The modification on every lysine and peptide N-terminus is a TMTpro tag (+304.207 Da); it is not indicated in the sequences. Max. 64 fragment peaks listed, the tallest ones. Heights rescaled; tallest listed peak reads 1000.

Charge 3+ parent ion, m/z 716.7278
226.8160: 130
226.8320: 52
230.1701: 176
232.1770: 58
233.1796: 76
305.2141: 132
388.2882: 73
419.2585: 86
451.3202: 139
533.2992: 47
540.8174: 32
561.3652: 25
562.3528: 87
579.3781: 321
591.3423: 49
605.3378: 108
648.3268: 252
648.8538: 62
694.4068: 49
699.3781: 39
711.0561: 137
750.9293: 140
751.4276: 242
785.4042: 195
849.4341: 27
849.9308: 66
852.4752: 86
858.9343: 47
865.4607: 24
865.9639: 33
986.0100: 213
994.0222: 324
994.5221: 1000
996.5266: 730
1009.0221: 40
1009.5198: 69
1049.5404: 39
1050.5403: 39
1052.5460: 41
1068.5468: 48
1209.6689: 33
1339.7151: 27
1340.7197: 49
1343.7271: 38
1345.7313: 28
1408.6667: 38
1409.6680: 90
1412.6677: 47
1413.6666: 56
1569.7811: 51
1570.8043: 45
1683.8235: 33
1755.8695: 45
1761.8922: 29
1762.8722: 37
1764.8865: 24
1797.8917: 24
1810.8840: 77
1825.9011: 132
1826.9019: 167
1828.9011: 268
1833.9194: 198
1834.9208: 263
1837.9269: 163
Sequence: NNDKESTGDQK (99%)
Theoretical neutral mass: 2147.1640 Da
Precursor error: -1.1 ppm
Matched intensity: 32%
Bonds covered: 10 of 10
From protein: Molybdopterin oxidoreductase, iron-sulfur binding subunit (hmoA, Q6MML9)
Location: 1012-1022
Precursor neutral mass: 2147.162 Da
Fragment matches:
226.8160: 130 "n/a"
226.8320: 52 "n/a"
230.1701: 176 "n/a"
232.1770: 58 "n/a"
233.1796: 76 "n/a"
305.2141: 132 "tag ion"
388.2882: 73 "n/a"
419.2585: 86 "b1"
451.3202: 139 "y1"
533.2992: 47 "b2"
540.8174: 32 "b4²⁺"
561.3652: 25 "y2-H2O"
562.3528: 87 "y2-NH3"
579.3781: 321 "y2"
591.3423: 49 "n/a"
605.3378: 108 "b5²⁺"
648.3268: 252 "b3"
648.8538: 62 "b6²⁺"
694.4068: 49 "y3"
699.3781: 39 "b7²⁺"
711.0561: 137 "prec-NH3³⁺"
750.9293: 140 "y8²⁺"
751.4276: 242 "y4"
785.4042: 195 "b9²⁺"
849.4341: 27 "b10²⁺"
849.9308: 66 "n/a"
852.4752: 86 "y5"
858.9343: 47 "n/a"
865.4607: 24 "y10²⁺"
865.9639: 33 "y10²⁺ 13C"
986.0100: 213 "n/a"
994.0222: 324 "n/a"
994.5221: 1000 "n/a"
996.5266: 730 "n/a"
1009.0221: 40 "n/a"
1009.5198: 69 "n/a"
1049.5404: 39 "n/a"
1050.5403: 39 "y7-H2O"
1052.5460: 41 "n/a"
1068.5468: 48 "y7"
1209.6689: 33 "b5"
1339.7151: 27 "n/a"
1340.7197: 49 "n/a"
1343.7271: 38 "n/a"
1345.7313: 28 "n/a"
1408.6667: 38 "n/a"
1409.6680: 90 "n/a"
1412.6677: 47 "n/a"
1413.6666: 56 "n/a"
1569.7811: 51 "n/a"
1570.8043: 45 "n/a"
1683.8235: 33 "n/a"
1755.8695: 45 "n/a"
1761.8922: 29 "n/a"
1762.8722: 37 "n/a"
1764.8865: 24 "n/a"
1797.8917: 24 "n/a"
1810.8840: 77 "n/a"
1825.9011: 132 "n/a"
1826.9019: 167 "n/a"
1828.9011: 268 "n/a"
1833.9194: 198 "n/a"
1834.9208: 263 "n/a"
1837.9269: 163 "n/a"

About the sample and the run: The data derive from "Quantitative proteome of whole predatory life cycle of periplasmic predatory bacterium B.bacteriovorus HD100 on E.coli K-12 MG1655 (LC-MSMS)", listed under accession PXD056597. The sample was taken from Bdellovibrio bacteriovorus HD100. The sample: strain: HD100 and K-12 MG1655; material: cell pellet; genotype: wild type; medium: Ca/HEPES buffer. Digestion: trypsin. Acquisition was done on Orbitrap Fusion Lumos.